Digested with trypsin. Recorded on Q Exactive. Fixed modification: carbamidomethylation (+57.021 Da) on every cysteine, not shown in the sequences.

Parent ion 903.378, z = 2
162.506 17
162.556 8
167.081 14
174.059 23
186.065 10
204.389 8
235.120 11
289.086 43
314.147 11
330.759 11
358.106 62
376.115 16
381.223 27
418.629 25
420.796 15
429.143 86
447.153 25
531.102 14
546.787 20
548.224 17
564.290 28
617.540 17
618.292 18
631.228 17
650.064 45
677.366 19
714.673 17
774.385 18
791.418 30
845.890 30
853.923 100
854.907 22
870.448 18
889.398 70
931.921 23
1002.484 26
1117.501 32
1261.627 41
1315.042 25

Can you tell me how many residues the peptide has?
It has 15 residues.

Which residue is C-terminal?
It is lysine (K).

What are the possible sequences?
1. (ac)-MDSANQDINLNS(ph)PHK - 0.99

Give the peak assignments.
174.059: b1+
235.120: internal PH
289.086: b2+
314.147: internal ANQ
358.106: b3-H2O+
376.115: b3+
381.223: y3+
429.143: b4-H2O+
447.153: b4+
548.224: y4+
564.290: y5-H3PO4+
677.366: y6-H3PO4+
791.418: y7-H3PO4+
889.398: y7+
1002.484: y8+
1117.501: y9+
1261.627: y11-H3PO4+